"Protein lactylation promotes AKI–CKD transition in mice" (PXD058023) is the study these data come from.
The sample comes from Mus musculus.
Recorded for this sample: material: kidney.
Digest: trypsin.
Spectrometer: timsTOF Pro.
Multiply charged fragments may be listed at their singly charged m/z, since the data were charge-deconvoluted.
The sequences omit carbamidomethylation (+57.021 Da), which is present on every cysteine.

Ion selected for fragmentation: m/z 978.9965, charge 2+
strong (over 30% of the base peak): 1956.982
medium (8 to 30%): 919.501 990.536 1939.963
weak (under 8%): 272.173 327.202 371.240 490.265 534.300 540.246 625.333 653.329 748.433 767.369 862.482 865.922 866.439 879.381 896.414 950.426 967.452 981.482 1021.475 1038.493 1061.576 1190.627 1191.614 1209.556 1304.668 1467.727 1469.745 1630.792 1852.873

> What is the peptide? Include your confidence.
INVYYNEAAGNK(hib)YVPR 90%

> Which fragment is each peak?
272.173,y2
371.240,y3
534.300,y4
748.433,y5
862.482,y6
919.501,y7
990.536,y8
1061.576,y9
1190.627,y10
1304.668,y11
1467.727,y12
1630.792,y13
327.202,b3
490.265,b4
653.329,b5
767.369,b6
896.414,b7
967.452,b8
1038.493,b9
1209.556,b11
879.381,b7-17
950.426,b8-17
1021.475,b9-17
625.333,a5
1956.982,prec
540.246,int NVYY